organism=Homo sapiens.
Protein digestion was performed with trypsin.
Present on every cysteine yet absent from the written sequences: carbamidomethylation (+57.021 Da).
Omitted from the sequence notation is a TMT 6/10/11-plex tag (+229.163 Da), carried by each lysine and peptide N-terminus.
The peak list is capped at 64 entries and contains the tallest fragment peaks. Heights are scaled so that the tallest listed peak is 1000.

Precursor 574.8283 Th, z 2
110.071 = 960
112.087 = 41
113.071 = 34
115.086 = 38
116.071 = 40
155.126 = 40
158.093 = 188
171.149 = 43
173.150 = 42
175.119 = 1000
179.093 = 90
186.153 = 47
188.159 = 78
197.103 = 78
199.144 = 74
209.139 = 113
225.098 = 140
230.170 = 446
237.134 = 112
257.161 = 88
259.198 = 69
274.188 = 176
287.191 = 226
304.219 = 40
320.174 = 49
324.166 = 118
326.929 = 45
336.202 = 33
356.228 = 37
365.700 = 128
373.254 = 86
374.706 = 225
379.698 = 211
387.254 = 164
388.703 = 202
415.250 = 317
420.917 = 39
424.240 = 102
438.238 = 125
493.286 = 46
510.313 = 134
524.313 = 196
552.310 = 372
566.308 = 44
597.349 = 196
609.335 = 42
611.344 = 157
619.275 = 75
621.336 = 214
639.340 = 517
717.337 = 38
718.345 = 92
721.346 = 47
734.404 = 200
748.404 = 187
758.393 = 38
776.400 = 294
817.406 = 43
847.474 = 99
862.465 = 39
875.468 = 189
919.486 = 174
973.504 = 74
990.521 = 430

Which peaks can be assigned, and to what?
175.119 [y(1)] | 274.188 [y(2)] | 373.254 [y(3)] | 510.313 [y(4)] | 597.349 [y(5)] | 734.404 [y(6)] | 862.465 [y(7)] | 287.191 [b(1)] | 415.250 [b(2)] | 552.310 [b(3)] | 639.340 [b(4)] | 320.174 [b(4)^2] | 776.400 [b(5)] | 388.703 [b(5)^2] | 875.468 [b(6)] | 438.238 [b(6)^2] | 158.093 [y(1)-NH3] | 257.161 [y(2)-NH3] | 356.228 [y(3)-NH3] | 493.286 [y(4)-NH3] | 621.336 [b(4)-H2O] | 758.393 [b(5)-H2O] | 379.698 [b(5)-H2O^2] | 259.198 [a(1)] | 387.254 [a(2)] | 524.313 [a(3)] | 611.344 [a(4)] | 748.404 [a(5)] | 847.474 [a(6)] | 171.149 [VV-CO internal] | 197.103 [HS-CO internal] | 199.144 [VV internal] | 209.139 [HV-CO internal] | 225.098 [HS internal] | 237.134 [HV internal] | 324.166 [SHV internal] | 336.202 [HVV internal] | 110.071 [immonium H] | 112.087 [immonium R-NH3] | 230.170 [intact tag]

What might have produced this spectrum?
GQHSHVVR (0.99)

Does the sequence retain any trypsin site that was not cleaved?
None present.

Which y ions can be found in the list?
y1, y2, y3, y4, y5, y6 and y7.